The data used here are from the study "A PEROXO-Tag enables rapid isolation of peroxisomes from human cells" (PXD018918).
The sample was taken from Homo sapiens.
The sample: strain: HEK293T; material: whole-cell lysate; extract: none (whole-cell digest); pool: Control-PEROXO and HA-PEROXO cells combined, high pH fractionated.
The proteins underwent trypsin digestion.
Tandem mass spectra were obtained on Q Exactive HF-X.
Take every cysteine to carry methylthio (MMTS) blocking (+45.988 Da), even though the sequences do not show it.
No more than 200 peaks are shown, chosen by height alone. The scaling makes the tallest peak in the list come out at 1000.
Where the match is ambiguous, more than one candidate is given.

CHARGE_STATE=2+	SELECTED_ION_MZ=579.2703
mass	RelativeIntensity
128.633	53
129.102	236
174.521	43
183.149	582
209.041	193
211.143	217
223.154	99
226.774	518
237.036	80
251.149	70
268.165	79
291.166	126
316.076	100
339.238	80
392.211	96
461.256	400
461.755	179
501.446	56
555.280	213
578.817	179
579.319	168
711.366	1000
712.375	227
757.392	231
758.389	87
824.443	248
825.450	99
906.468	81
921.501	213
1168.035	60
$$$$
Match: CSPIGVYTSGK (confidence 99%)
PTMs: only the fixed ones
Molecular formula: C49H80N12O16S2
Monoisotopic mass: 1156.5257 Da
Precursor mass error: +0.3 ppm
Intensity explained: 71%
From protein: DNA replication licensing factor MCM5 (MCM5, P33992)
Protein positions: 397-407
Taxon: Homo sapiens
Neutral mass: 1156.526 Da
Residues whose order the peaks leave open: C1-S2, G5-V6, S9-K11
Peak labels: y1-H2O (129.102), int(PI-CO) (183.149), a2 (209.041), int(PI) (211.143), b2 (237.036), int(PIG) (268.165), y3 (291.166), b3-H2O (316.076), y4 (392.211), y9(2+) (461.256), y9(2+) iso1 (461.755), y5 (555.280), y7 (711.366), y7 iso1 (712.375), y8 (824.443), y8 iso1 (825.450), y9 (921.501)